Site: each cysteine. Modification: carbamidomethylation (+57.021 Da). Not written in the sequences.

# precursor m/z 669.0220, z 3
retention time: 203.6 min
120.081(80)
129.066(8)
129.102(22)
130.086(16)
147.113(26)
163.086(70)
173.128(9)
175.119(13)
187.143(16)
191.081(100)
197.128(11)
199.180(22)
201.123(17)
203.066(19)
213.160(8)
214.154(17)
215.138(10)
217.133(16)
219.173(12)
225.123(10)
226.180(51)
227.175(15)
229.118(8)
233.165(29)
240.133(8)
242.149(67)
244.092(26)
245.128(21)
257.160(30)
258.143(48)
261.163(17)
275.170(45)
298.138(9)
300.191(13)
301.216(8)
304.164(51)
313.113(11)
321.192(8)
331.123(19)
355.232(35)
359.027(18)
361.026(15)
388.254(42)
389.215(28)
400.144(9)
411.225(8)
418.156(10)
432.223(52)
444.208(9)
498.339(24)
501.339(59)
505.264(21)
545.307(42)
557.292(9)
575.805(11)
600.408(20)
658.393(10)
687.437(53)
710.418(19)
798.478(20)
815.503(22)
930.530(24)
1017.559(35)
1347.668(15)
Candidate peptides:
* (carb)-FIQLLSDQSDQSVLIQK (99%)
Modified residues: carbamylation on the N-terminus | Theoretical neutral mass: 2004.0528 Da | Precursor error: -4.3 ppm | Intensity explained: 74% | Organism: Homo sapiens | Measured neutral mass: 2004.044 Da | Order not shown by the fragments: S6-Q8
Peak annotations:
120.081(80) <imm. F>
129.066(8) <n/a>
129.102(22) <y1-H2O>
130.086(16) <y1-NH3>
147.113(26) <y1>
163.086(70) <a1>
173.128(9) <int LS-CO>
175.119(13) <n/a>
187.143(16) <n/a>
191.081(100) <b1>
197.128(11) <n/a>
199.180(22) <int LL-CO>
201.123(17) <int LS>
203.066(19) <int SD>
213.160(8) <int VL>
214.154(17) <int IQ-CO>
215.138(10) <n/a>
217.133(16) <n/a>
219.173(12) <n/a>
225.123(10) <n/a>
226.180(51) <n/a>
227.175(15) <int LL>
229.118(8) <n/a>
233.165(29) <n/a>
240.133(8) <n/a>
242.149(67) <int IQ>
244.092(26) <int DQ>
245.128(21) <n/a>
257.160(30) <y2-H2O>
258.143(48) <y2-NH3>
261.163(17) <n/a>
275.170(45) <y2>
298.138(9) <n/a>
300.191(13) <int SVL>
301.216(8) <n/a>
304.164(51) <b2>
313.113(11) <int SDQ-H2O>
321.192(8) <n/a>
331.123(19) <int SDQ>
355.232(35) <int IQL>
359.027(18) <n/a>
361.026(15) <n/a>
388.254(42) <y3>
389.215(28) <n/a>
400.144(9) <n/a>
411.225(8) <n/a>
418.156(10) <int SDQS>
432.223(52) <b3>
444.208(9) <int LSDQ>
498.339(24) <n/a>
501.339(59) <y4>
505.264(21) <n/a>
545.307(42) <b4>
557.292(9) <n/a>
575.805(11) <n/a>
600.408(20) <y5>
658.393(10) <b5>
687.437(53) <y6>
710.418(19) <n/a>
798.478(20) <y7-NH3>
815.503(22) <y7>
930.530(24) <y8>
1017.559(35) <y9>
1347.668(15) <y12>

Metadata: Species: Homo sapiens. Experimental condition: run type: fraction series; strain: HEK293; material: cells; dose: 250 µg peptide; fraction: 01. The digestion used trypsin. Fragmentation = HCD.